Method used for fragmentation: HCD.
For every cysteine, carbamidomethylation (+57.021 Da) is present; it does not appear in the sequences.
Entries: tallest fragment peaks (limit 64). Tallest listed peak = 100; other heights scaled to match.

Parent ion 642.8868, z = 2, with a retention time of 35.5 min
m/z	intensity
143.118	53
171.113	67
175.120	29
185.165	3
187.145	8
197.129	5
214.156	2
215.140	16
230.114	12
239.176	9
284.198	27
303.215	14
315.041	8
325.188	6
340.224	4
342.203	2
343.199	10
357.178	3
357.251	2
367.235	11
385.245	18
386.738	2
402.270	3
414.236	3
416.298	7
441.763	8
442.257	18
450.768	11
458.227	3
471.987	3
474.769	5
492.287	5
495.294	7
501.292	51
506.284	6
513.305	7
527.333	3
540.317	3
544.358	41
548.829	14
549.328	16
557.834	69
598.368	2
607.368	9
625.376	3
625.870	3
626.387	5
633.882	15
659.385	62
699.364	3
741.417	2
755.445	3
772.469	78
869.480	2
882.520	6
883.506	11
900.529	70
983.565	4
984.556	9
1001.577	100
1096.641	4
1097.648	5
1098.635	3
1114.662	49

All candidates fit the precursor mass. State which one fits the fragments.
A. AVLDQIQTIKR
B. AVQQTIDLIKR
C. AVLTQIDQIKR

Candidate C. b and y ions matched: 11 for A, 8 for B and 21 for C.

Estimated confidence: secure
What each peak is: a(2) 143.118 | b(2) 171.113 | y(1) 175.120 | LT-CO internal 187.145 | LT-H2O internal 197.129 | LT internal 215.140 | TQ internal 230.114 | b(3) 284.198 | y(2) 303.215 | LTQ-H2O internal 325.188 | LTQ internal 343.199 | QID internal 357.178 | a(4) 357.251 | b(4)-H2O 367.235 | b(4) 385.245 | y(6)^2 386.738 | y(3) 416.298 | y(7)-H2O^2 441.763 | y(7)-NH3^2 442.257 | y(7)^2 450.768 | TQID internal 458.227 | y(8)-H2O^2 492.287 | b(5)-H2O 495.294 | y(8)^2 501.292 | b(5) 513.305 | y(4)-NH3 527.333 | y(4) 544.358 | y(9)-H2O^2 548.829 | y(9)-H2O^2 13C 549.328 | y(9)^2 557.834 | y(10)-H2O^2 598.368 | y(10)^2 607.368 | b(6) 626.387 | precursor-H2O^2 633.882 | y(5) 659.385 | b(7) 741.417 | y(6)-NH3 755.445 | y(6) 772.469 | b(8) 869.480 | y(7)-H2O 882.520 | y(7)-NH3 883.506 | y(7) 900.529 | y(8)-H2O 983.565 | y(8)-NH3 984.556 | y(8) 1001.577 | y(9)-H2O 1096.641 | y(9) 1114.662